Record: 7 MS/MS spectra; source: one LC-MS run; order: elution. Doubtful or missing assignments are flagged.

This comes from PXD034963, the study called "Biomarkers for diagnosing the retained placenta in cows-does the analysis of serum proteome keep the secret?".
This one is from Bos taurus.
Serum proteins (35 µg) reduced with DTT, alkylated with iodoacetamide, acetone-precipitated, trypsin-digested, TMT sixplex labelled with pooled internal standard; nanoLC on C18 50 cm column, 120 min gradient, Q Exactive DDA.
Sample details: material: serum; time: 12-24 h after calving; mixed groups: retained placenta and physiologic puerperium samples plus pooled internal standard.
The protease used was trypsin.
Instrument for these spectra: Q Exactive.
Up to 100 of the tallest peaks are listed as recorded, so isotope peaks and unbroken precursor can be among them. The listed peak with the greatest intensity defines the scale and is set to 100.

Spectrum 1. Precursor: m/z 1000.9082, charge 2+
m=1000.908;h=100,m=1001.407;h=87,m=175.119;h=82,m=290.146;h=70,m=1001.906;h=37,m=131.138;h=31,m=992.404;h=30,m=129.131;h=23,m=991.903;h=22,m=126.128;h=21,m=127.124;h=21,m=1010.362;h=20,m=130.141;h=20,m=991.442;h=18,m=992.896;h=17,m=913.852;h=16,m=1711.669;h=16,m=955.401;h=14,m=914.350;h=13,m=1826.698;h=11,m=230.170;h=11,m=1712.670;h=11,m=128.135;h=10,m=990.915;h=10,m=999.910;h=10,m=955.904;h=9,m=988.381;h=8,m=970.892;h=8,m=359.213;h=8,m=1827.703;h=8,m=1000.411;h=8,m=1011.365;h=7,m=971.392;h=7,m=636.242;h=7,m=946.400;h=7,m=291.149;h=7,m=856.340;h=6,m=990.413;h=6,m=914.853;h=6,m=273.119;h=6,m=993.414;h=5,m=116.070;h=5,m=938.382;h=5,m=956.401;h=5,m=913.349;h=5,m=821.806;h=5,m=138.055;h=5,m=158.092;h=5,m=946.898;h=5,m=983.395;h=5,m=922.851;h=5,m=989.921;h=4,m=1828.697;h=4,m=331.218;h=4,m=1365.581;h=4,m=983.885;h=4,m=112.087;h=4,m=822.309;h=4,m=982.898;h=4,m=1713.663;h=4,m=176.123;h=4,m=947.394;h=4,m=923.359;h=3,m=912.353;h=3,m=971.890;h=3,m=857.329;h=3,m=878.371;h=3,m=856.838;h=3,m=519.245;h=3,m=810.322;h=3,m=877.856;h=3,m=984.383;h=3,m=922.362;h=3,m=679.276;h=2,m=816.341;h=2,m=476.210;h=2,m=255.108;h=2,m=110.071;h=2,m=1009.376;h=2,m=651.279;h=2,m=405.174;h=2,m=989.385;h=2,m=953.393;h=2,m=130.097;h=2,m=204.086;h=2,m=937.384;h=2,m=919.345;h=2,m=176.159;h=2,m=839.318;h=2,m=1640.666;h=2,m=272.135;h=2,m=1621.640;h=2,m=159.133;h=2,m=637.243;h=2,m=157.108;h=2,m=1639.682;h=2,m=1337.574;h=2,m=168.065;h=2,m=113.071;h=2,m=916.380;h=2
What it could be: {"(tmt)-EC(cam)C(cam)HGDLLEC(cam)ADDR with a sodium ion in place of a proton (+21.982 Da) (unlocalised)": "90%"}
Labelled peaks: immonium H at 110.071, immonium R-NH3 at 112.087, reporter at 126.128, reporter at 127.124, reporter at 128.135, reporter at 129.131, reporter at 130.141, reporter at 131.138, y1-H2O at 157.108, y1-NH3 at 158.092, y1 at 175.119, y1 M+1 at 176.123, whole tag at 230.170, y2-H2O at 272.135, y2-NH3 at 273.119, y2 at 290.146, y2 M+1 at 291.149, a1 at 331.218, b1 at 359.213, y3 at 405.174, y4 at 476.210, b2 at 519.245, y5 at 636.242, y5 M+1 at 637.243, a3 at 651.279, b3 at 679.276, b4 at 816.341, y13++ at 821.806, y13++ M+1 at 822.309, b12++ at 856.340, b12++ M+1 at 856.838, y7 at 878.371, b13++ at 913.852, b13++ M+1 at 914.350, b13++ M+2 at 914.853, y8 at 991.442, parent-H2O++ at 991.903, parent-NH3++ at 992.404, parent++ at 1000.908, parent++ M+1 at 1001.407, parent++ M+2 at 1001.906, b6 at 1010.362, b6 M+1 at 1011.365, a9 at 1337.574, b9 at 1365.581, b12 at 1711.669, b12 M+1 at 1712.670, b12 M+2 at 1713.663, b13 at 1826.698, b13 M+1 at 1827.703, b13 M+2 at 1828.697

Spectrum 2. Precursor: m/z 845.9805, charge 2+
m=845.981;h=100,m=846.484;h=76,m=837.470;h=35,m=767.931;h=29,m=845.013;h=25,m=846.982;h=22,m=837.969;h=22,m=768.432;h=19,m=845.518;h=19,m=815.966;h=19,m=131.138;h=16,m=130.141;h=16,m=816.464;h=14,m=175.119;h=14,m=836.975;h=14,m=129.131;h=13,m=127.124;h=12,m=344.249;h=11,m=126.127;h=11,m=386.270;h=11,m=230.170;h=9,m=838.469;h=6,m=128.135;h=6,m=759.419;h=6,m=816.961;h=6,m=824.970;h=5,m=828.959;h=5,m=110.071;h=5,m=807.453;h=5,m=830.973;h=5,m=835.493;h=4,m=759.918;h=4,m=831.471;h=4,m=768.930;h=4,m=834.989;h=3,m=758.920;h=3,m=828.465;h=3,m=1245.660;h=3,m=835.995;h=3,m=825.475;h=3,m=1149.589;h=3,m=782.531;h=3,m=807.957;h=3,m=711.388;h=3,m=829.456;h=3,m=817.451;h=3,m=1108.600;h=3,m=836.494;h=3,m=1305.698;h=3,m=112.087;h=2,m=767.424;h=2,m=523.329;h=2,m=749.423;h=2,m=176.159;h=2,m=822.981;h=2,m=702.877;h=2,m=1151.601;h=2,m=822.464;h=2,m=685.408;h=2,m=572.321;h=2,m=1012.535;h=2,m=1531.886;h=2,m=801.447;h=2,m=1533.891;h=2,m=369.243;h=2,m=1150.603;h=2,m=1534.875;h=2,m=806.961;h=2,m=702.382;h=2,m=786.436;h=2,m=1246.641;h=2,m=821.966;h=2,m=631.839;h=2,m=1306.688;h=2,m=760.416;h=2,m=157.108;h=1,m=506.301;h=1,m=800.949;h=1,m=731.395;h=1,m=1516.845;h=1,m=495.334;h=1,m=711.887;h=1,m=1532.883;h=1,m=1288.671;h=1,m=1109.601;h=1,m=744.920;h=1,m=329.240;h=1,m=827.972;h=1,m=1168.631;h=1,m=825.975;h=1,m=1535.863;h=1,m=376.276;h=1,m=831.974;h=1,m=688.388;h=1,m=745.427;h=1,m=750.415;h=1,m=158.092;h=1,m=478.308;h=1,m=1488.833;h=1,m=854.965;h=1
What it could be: {"(tmt)-RHPEYAVSVLLR with a sodium ion in place of a proton (+21.982 Da) (unlocalised)": "35%"}
Labelled peaks: immonium H at 110.071, immonium R-NH3 at 112.087, reporter at 126.127, reporter at 127.124, reporter at 128.135, reporter at 129.131, reporter at 130.141, reporter at 131.138, y1-H2O at 157.108, y1-NH3 at 158.092, y1 at 175.119, whole tag at 230.170, b1 at 386.270, a2 at 495.334, b2-NH3 at 506.301, b2 at 523.329, b10++ at 702.382, b11-NH3++ at 750.415, b11++ at 758.920, parent-H2O++ at 836.975, parent-NH3++ at 837.470, parent-NH3++ M+1 at 837.969, parent-NH3++ M+2 at 838.469, parent++ at 845.981, parent++ M+1 at 846.484, parent++ M+2 at 846.982, y10-NH3 at 1151.601, y10 at 1168.631, y11-NH3 at 1288.671, y11 at 1305.698, b11 at 1516.845

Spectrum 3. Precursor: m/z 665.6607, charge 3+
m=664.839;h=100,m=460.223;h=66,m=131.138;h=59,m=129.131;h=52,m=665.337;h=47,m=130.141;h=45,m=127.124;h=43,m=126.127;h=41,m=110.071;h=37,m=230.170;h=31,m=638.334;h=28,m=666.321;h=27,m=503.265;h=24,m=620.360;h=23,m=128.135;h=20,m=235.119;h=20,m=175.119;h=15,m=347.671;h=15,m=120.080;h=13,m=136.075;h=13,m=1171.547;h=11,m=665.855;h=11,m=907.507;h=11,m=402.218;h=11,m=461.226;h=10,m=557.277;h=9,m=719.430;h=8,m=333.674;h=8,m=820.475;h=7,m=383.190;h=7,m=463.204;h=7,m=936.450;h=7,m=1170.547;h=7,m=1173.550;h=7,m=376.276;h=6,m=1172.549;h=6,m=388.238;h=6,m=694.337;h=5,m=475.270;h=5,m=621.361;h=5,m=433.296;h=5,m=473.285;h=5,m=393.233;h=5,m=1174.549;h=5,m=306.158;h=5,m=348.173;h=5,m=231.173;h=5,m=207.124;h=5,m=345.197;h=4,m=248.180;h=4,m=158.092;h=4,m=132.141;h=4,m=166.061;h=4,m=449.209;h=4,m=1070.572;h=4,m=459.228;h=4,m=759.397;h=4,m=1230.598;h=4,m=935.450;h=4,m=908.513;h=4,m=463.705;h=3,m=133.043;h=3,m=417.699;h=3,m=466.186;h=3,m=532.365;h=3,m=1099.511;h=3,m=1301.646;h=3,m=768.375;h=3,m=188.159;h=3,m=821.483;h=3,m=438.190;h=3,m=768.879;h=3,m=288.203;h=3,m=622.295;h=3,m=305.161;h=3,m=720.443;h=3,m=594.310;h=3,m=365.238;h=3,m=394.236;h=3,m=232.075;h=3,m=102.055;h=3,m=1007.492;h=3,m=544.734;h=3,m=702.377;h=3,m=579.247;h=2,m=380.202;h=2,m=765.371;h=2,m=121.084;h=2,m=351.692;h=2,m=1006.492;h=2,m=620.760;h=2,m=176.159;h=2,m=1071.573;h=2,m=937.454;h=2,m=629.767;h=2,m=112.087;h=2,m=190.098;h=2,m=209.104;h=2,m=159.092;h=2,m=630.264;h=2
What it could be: {"(tmt)-DDPHAC(cam)YSTVFD(-h2o)K(tmt)": "90%"}
Molecular formula: C83[13C]8H133N19[15N]2O27S; Mass error: -0.3 ppm; Backbone bonds with an ion: 11 of 12; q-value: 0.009; Organism: Bos taurus
Labelled peaks: immonium H at 110.071, immonium F at 120.080, immonium F M+1 at 121.084, reporter at 126.127, reporter at 127.124, reporter at 128.135, reporter at 129.131, reporter at 130.141, reporter at 131.138, reporter M+1 at 132.141, immonium C(cam) at 133.043, immonium Y at 136.075, internal PH-CO at 207.124, internal HA at 209.104, whole tag at 230.170, whole tag M+1 at 231.173, internal AC(cam) at 232.075, internal PH at 235.119, internal PHA at 306.158, b1 at 345.197, b4++ at 347.671, b4++ M+1 at 348.173, y1 at 376.276, b5++ at 383.190, b2 at 460.223, b2 M+1 at 461.226, b6++ at 463.204, b6++ M+1 at 463.705, internal PHAC(cam) at 466.186, b7++ at 544.734, b3 at 557.277, b8-H2O++ at 579.247, y3 at 620.360, y3 M+1 at 621.361, b9-H2O++ at 629.767, b9-H2O++ M+1 at 630.264, b4 at 694.337, y4 at 719.430, b5 at 765.371, y11++ at 768.375, y11++ M+1 at 768.879, y5 at 820.475, y5 M+1 at 821.483, y6 at 907.507, y6 M+1 at 908.513, y7 at 1070.572, y7 M+1 at 1071.573, y8 at 1230.598, y9 at 1301.646

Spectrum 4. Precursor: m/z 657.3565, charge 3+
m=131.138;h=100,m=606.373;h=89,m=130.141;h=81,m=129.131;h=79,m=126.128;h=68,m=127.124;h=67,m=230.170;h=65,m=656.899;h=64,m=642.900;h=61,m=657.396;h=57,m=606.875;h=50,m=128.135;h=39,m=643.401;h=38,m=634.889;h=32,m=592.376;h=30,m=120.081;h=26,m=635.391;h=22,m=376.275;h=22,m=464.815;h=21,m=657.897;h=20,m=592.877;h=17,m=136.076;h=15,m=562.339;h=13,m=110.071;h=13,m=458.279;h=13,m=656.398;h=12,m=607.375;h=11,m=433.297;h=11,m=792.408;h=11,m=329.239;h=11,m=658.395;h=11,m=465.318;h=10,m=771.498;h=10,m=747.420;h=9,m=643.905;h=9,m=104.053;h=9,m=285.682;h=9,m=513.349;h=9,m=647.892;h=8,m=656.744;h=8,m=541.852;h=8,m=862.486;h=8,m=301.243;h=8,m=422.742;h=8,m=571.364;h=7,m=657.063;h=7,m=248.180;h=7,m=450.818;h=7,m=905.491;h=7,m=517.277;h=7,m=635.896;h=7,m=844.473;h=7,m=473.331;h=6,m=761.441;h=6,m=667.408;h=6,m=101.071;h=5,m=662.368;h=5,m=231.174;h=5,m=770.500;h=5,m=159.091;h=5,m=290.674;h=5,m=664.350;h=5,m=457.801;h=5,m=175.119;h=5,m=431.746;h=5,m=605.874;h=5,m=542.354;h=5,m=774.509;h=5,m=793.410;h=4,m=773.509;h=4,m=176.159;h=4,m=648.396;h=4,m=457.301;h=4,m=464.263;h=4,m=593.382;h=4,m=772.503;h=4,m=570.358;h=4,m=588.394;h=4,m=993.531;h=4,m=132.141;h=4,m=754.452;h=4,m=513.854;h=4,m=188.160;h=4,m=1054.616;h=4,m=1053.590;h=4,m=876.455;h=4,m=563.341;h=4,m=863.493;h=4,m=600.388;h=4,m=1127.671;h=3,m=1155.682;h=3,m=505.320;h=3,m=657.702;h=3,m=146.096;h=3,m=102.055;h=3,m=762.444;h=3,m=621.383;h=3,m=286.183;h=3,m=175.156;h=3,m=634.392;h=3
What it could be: {"(tmt)-FSPTVTMVEGQGEK(tmt) isolated at M+2": "99%"}
Molecular formula: C81[13C]8H144N18[15N]2O27S; Backbone bonds with an ion: 10 of 13; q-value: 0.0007; Organism: Bos taurus
Labelled peaks: immonium Q at 101.071, immonium E at 102.055, immonium M at 104.053, immonium F at 120.081, reporter at 126.128, reporter at 127.124, reporter at 128.135, reporter at 129.131, reporter at 130.141, reporter at 131.138, reporter M+1 at 132.141, whole tag at 230.170, whole tag M+1 at 231.174, y1 at 376.275, b2 at 464.263, y2 at 505.320, y3 at 562.339, y3 M+1 at 563.341, b4 at 662.368, y5 at 747.420, b5 at 761.441, b5 M+1 at 762.444, b6-H2O at 844.473, b6 at 862.486, b6 M+1 at 863.493, y6 at 876.455, b7 at 993.531

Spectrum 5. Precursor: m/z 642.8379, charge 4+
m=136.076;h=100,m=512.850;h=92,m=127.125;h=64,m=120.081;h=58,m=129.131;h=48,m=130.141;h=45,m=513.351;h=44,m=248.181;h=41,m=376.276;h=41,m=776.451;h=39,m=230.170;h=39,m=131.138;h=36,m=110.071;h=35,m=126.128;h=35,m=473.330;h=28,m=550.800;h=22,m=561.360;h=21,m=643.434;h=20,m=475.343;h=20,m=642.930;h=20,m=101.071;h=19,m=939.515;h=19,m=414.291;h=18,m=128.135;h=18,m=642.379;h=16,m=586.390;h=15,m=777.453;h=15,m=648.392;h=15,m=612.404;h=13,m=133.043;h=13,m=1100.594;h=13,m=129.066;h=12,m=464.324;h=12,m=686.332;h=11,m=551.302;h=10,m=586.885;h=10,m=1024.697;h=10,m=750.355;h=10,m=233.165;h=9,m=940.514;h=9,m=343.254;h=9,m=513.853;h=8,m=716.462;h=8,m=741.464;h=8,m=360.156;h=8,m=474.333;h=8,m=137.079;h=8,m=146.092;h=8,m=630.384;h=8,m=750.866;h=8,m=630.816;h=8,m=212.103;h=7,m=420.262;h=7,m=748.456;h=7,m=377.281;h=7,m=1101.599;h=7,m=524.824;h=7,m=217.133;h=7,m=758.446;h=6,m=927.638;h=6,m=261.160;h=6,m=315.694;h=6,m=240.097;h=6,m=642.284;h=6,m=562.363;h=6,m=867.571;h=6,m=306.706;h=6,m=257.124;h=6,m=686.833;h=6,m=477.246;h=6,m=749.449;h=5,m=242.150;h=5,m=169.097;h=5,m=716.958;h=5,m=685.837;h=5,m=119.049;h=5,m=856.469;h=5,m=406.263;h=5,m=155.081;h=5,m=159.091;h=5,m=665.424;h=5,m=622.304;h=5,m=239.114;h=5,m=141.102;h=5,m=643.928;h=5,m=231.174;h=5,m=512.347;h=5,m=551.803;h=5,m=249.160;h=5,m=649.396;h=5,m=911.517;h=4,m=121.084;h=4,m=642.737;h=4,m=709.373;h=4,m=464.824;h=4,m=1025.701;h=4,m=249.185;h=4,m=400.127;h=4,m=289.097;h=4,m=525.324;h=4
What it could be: {"(tmt)-IAFSQYLQQC(cam)PFDEHVK(tmt)": "99%"}
Molecular formula: C112[13C]8H180N26[15N]2O32S; Mass error: -0.9 ppm; Backbone bonds with an ion: 12 of 16; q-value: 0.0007; Organism: Bos taurus
Labelled peaks: immonium Q at 101.071, immonium H at 110.071, immonium F at 120.081, immonium F M+1 at 121.084, reporter at 126.128, reporter at 127.125, reporter at 128.135, reporter at 129.131, reporter at 130.141, reporter at 131.138, immonium C(cam) at 133.043, immonium Y at 136.076, immonium Y M+1 at 137.079, whole tag at 230.170, whole tag M+1 at 231.174, internal LQ at 242.150, internal QQ at 257.124, internal QC(cam) at 289.097, y3++ at 306.706, b1 at 343.254, internal PFD at 360.156, y1 at 376.276, y1 M+1 at 377.281, b2 at 414.291, y2 at 475.343, y7++ at 550.800, y7++ M+1 at 551.302, y7++ M+2 at 551.803, b3 at 561.360, b3 M+1 at 562.363, y3 at 612.404, y8-NH3++ at 622.304, b4-H2O at 630.384, y8++ at 630.816, b4 at 648.392, b4 M+1 at 649.396, y9-H2O++ at 685.837, y9-NH3++ at 686.332, y9-NH3++ M+1 at 686.833, a5 at 748.456, y10-NH3++ at 750.355, b5-H2O at 758.446, b5 at 776.451, b5 M+1 at 777.453, y5 at 856.469, a6 at 911.517, b6 at 939.515, b6 M+1 at 940.514, y7 at 1100.594, y7 M+1 at 1101.599

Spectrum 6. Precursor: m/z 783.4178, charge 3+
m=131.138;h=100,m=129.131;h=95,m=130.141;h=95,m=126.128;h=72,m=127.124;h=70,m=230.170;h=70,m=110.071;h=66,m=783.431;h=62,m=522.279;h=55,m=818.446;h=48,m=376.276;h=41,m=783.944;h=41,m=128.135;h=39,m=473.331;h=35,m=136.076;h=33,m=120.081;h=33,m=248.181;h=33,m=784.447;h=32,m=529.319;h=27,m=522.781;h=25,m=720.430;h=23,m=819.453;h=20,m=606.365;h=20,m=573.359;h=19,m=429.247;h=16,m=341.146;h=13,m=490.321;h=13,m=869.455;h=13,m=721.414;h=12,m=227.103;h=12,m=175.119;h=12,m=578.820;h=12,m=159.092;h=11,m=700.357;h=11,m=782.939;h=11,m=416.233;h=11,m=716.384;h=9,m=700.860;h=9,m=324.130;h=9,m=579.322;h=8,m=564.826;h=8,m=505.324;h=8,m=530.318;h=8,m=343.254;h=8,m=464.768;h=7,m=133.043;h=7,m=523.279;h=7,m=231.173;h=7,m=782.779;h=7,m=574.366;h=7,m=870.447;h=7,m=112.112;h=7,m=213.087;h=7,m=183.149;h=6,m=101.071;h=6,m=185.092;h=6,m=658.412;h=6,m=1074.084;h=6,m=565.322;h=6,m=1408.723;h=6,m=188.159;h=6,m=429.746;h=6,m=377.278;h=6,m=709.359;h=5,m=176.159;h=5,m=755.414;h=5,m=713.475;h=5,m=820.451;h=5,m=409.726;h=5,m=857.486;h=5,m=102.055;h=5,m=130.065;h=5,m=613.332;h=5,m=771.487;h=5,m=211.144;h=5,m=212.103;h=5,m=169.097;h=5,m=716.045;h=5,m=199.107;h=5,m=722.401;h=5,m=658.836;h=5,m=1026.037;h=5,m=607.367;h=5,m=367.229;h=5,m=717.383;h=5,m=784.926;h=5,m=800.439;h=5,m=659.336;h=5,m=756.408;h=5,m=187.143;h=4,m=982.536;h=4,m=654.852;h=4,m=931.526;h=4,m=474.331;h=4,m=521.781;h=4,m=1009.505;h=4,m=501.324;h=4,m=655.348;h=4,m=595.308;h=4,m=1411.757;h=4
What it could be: {"(tmt)-LFT(-h2o)FHADIC(cam)TLPDTEK(tmt)": "90%"}
Molecular formula: C102[13C]8H168N22[15N]2O30S; Mass error: +1.2 ppm; Backbone bonds with an ion: 13 of 15; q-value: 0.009; Organism: Bos taurus
Labelled peaks: immonium E at 102.055, immonium H at 110.071, immonium F at 120.081, reporter at 126.128, reporter at 127.124, reporter at 128.135, reporter at 129.131, reporter at 130.141, reporter at 131.138, immonium C(cam) at 133.043, internal LP-CO at 183.149, internal PD-CO at 185.092, internal LP at 211.144, internal PD at 213.087, whole tag at 230.170, whole tag M+1 at 231.173, internal HAD at 324.130, b1 at 343.254, y1 at 376.276, y1 M+1 at 377.278, y5++ at 409.726, b5++ at 429.247, b5++ M+1 at 429.746, b6++ at 464.768, b2 at 490.321, b7++ at 522.279, b7++ M+1 at 522.781, b7++ M+2 at 523.279, b3 at 573.359, b3 M+1 at 574.366, b8++ at 578.820, b8++ M+1 at 579.322, y3 at 606.365, y3 M+1 at 607.367, b9++ at 658.836, b9++ M+1 at 659.336, b10-H2O++ at 700.357, b10-H2O++ M+1 at 700.860, b10++ at 709.359, b4 at 720.430, y5-H2O at 800.439, y5 at 818.446, y5 M+1 at 819.453, y5 M+2 at 820.451, b5 at 857.486, y6 at 931.526

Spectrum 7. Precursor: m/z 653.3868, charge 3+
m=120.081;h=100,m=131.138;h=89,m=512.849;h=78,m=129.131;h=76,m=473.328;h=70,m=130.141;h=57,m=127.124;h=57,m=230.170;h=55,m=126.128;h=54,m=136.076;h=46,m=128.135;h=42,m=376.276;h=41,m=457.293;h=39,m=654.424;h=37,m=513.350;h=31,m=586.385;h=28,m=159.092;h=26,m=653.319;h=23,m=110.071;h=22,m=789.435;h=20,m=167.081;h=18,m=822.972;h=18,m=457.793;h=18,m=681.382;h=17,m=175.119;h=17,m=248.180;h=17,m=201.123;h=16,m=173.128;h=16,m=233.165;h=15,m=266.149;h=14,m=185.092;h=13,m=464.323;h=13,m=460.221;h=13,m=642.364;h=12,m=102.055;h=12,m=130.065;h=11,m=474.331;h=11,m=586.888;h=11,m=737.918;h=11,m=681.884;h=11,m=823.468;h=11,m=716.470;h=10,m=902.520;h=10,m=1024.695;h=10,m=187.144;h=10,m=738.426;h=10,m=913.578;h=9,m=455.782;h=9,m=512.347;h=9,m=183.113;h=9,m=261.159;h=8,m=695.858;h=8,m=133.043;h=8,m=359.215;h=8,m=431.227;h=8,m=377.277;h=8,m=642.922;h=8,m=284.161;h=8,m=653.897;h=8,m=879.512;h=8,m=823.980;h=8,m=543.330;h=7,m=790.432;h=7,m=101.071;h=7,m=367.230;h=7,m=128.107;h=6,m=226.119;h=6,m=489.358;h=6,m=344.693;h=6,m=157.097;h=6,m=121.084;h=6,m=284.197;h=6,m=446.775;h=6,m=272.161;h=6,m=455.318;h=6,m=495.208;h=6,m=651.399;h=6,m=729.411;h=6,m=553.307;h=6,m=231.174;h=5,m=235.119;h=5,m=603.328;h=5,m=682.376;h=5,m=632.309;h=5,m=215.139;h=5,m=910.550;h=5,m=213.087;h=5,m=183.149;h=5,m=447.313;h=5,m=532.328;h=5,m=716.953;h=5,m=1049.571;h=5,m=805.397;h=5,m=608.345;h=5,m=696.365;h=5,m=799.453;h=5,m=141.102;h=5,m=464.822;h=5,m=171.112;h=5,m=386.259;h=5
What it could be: {"VTIGLLFWDGPGK(tmt)GLR": "65%"}
Labelled peaks: immonium F at 120.081, immonium F M+1 at 121.084, reporter at 126.128, reporter at 127.124, reporter at 128.135, reporter at 129.131, reporter at 130.141, reporter at 131.138, immonium W at 159.092, a2 at 173.128, y1 at 175.119, b2-H2O at 183.113, b2 at 201.123, whole tag at 230.170, whole tag M+1 at 231.174, internal TIG at 272.161, internal IGL at 284.197, y7++ at 457.293, y7++ M+1 at 457.793, y10++ at 681.382, y10++ M+1 at 681.884, y11-NH3++ at 729.411, y11++ at 737.918, y11++ M+1 at 738.426, y13++ at 822.972, y13++ M+1 at 823.468, y14++ at 879.512, y7 at 913.578